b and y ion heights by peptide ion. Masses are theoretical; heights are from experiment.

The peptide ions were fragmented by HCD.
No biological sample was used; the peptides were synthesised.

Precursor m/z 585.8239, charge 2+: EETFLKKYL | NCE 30
(132.102, 190) "y1+",
(259.092, 719) "b2+",
(295.165, 749) "y2+",
(360.140, 240) "b3+",
(406.257, 160) "y6++",
(423.260, 509) "y3+",
(456.781, 999) "y7++",
(507.209, 100) "b4+",
(520.277, 709) "b8++",
(521.303, 350) "y8++",
(551.355, 639) "y4+",
(620.293, 80) "b5+",
(664.439, 539) "y5+",
(811.508, 320) "y6+",
(876.483, 320) "b7+",
(912.555, 669) "y7+",
(1039.546, 190) "b8+"

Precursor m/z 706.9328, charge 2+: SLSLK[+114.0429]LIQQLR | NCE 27
(175.119, 280) "y1+",
(201.123, 130) "b2+",
(288.155, 190) "b3+",
(288.203, 170) "y2+",
(401.239, 60) "b4+",
(416.262, 250) "y3+",
(506.817, 340) "y7++",
(544.320, 649) "y4+",
(563.359, 460) "y8++",
(606.875, 779) "y9++",
(643.377, 270) "b5+",
(657.404, 649) "y5+",
(663.417, 60) "y10++",
(756.461, 340) "b6+",
(770.488, 999) "y6+",
(869.545, 290) "b7+",
(997.604, 140) "b8+",
(1012.626, 599) "y7+",
(1125.710, 210) "y8+",
(1212.742, 230) "y9+",
(1238.747, 140) "b10+"

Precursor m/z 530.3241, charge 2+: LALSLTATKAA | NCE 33
(161.092, 140) "y2+",
(185.128, 999) "b2+",
(289.187, 250) "y3+",
(298.213, 150) "b3+",
(338.205, 20) "y7++",
(385.245, 150) "b4+",
(390.235, 210) "y4+",
(450.282, 40) "b9++",
(461.272, 220) "y5+",
(498.329, 30) "b5+",
(562.320, 470) "y6+",
(599.376, 10) "b6+",
(675.404, 230) "y7+",
(762.436, 509) "y8+",
(875.520, 260) "y9+",
(946.557, 130) "y10+"

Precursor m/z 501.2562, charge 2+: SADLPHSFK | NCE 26
(147.113, 50) "y1+",
(159.076, 310) "b2+",
(274.103, 759) "b3+",
(294.181, 30) "y2+",
(308.166, 40) "y5++",
(364.708, 40) "y6++",
(381.213, 150) "y3+",
(387.187, 70) "b4+",
(422.222, 110) "y7++",
(457.740, 130) "y8++",
(518.272, 80) "y4+",
(615.325, 999) "y5+",
(621.299, 40) "b6+",
(708.331, 20) "b7+",
(728.409, 170) "y6+",
(843.436, 569) "y7+",
(855.400, 20) "b8+",
(914.473, 40) "y8+"

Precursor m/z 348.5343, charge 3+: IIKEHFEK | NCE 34
(147.113, 829) "y1+",
(212.116, 30) "y3++",
(227.175, 40) "b2+",
(276.155, 260) "y2+",
(280.645, 80) "y4++",
(345.166, 20) "y5++",
(409.214, 460) "y6++",
(423.224, 899) "y3+",
(465.756, 120) "y7++",
(560.283, 729) "y4+",
(689.325, 999) "y5+",
(817.420, 689) "y6+"

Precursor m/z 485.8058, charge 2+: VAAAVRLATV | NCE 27
(118.086, 70) "y1+",
(171.113, 559) "b2+",
(219.134, 200) "y2+",
(242.150, 200) "b3+",
(290.171, 10) "y3+",
(313.187, 70) "b4+",
(341.224, 30) "b7++",
(376.742, 20) "b8++",
(400.753, 30) "y8++",
(412.255, 10) "b5+",
(427.266, 40) "b9++",
(436.272, 20) "y9++",
(559.356, 110) "y5+",
(568.357, 30) "b6+",
(658.425, 230) "y6+",
(681.441, 40) "b7+",
(729.462, 310) "y7+",
(752.478, 180) "b8+",
(800.499, 999) "y8+",
(853.525, 90) "b9+",
(871.536, 320) "y9+"